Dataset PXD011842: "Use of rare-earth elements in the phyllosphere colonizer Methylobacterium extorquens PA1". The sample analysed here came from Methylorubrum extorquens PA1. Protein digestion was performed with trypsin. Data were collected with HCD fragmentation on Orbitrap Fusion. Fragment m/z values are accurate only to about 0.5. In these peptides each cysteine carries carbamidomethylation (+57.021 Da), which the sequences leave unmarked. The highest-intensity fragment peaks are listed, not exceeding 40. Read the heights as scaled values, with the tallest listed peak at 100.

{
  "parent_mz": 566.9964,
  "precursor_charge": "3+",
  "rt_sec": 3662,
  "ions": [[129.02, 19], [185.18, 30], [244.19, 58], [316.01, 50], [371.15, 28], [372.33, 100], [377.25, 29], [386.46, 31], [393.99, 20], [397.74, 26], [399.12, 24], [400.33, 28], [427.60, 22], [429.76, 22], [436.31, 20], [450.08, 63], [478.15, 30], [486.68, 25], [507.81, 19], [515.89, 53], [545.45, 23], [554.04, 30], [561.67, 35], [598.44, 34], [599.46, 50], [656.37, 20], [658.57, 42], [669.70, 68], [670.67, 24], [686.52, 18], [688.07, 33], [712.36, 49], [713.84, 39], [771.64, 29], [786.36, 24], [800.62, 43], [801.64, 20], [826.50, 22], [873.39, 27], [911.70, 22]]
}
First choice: KRMEILQMALLQPK
How sure: almost certain
PTMs: none; Elemental formula: C75H135N21O19S2; Precursor mass error: -0.6 ppm; Matched intensity: 41%; Cleavages seen: 9 of 13; Protein's organism: Methylorubrum extorquens
Ion assignments: 244.19 y2; 372.33 y3; 386.46 b6 2+; 515.89 b8 2+; 545.45 b4; 598.44 y5; 658.57 b5; 669.70 y6; 670.67 y6 M+1; 771.64 b6; 786.36 y13 2+; 800.62 y7; 801.64 y7 M+1